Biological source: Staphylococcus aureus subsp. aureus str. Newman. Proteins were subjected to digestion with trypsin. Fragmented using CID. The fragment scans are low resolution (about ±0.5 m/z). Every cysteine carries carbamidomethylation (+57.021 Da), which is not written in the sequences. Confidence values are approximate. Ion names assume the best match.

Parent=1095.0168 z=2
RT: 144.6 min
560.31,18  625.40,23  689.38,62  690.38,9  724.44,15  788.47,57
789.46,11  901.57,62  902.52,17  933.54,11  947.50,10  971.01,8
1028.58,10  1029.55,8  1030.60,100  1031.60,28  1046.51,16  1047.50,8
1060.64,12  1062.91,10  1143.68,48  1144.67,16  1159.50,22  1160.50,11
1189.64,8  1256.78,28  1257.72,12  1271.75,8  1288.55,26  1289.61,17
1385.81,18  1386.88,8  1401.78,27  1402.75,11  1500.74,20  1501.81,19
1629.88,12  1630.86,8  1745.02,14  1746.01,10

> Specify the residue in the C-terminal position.
Residue: arginine (R).

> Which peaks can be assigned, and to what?
689.38 [y5+], 788.47 [y6+ +V], 901.57 [y7+ +L], 1030.60 [y8+ +E], 1143.68 [y9+ +L], 1256.78 [y10+ +L], 1385.81 [y11+ +E], 1745.02 [y14+ +DDE], 933.54 [b8+], 1046.51 [b9+ +L], 1159.50 [b10+ +L], 1288.55 [b11+ +E], 1401.78 [b12+ +L], 1500.74 [b13+ +V], 1028.58 [b9-H2O+], 1271.75 [b11-NH3+], 560.31 [y4+ or b5+], 1629.88 [y13+ or b14+], 690.38 [y5+ iso1], 789.46 [y6+ iso1], 902.52 [y7+ iso1], 1029.55 [b9-H2O+ iso1], 1031.60 [y8+ iso1], 1047.50 [b9+ iso1], 1144.67 [y9+ iso1], 1160.50 [b10+ iso1], 1257.72 [y10+ iso1], 1289.61 [b11+ iso1], 1386.88 [y11+ iso1], 1402.75 [b12+ iso1], 1501.81 [b13+ iso1], 1746.01 [y14+ iso1]

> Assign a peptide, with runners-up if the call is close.
VDMVDDEELLELVEM(+15.99)EVR(+10.01), 99%

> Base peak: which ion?
The peak at m/z 1030.60 is assigned to y8+, which represents the last 8 residues (ELVEMEVR), charge 1+.

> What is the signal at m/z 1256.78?
m/z 1256.78, ion y10+, the last 10 residues (LLELVEMEVR), charge 1+.

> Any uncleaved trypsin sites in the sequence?
Count: 0.